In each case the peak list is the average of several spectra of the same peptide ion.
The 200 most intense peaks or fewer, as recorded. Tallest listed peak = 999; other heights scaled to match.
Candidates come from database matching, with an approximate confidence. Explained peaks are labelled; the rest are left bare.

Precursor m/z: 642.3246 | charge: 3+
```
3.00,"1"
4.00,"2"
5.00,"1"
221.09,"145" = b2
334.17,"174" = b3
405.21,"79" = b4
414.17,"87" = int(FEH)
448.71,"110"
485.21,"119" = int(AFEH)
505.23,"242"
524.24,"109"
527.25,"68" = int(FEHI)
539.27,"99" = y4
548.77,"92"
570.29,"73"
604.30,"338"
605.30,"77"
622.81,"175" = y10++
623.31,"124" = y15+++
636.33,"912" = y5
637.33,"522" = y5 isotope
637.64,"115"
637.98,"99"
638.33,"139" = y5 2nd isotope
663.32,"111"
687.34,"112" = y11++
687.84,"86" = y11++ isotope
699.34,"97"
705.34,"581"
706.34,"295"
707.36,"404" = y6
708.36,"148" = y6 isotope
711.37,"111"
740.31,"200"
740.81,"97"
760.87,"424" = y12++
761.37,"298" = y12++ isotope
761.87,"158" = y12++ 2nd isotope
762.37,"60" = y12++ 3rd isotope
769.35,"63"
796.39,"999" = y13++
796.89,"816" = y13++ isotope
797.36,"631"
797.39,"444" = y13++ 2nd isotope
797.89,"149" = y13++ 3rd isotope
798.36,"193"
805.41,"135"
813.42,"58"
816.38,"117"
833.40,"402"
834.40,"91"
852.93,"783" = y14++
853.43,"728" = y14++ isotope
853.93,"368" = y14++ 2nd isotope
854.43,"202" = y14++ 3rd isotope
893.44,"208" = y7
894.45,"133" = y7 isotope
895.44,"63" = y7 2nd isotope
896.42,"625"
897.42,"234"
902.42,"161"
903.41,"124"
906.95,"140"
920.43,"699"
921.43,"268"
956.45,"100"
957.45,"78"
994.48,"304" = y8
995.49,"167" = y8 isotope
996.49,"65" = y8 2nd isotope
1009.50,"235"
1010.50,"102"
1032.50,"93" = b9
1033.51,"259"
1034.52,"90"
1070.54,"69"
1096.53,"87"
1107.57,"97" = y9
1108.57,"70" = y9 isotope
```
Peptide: GYLAFEHITWAPYQTK [99%]
Modifications: none | Theoretical neutral mass: 1923.9519 Da | Residues the ladder does not order: Y13-K16

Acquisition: Species of origin: Zea mays. How were the ions fragmented? By CID.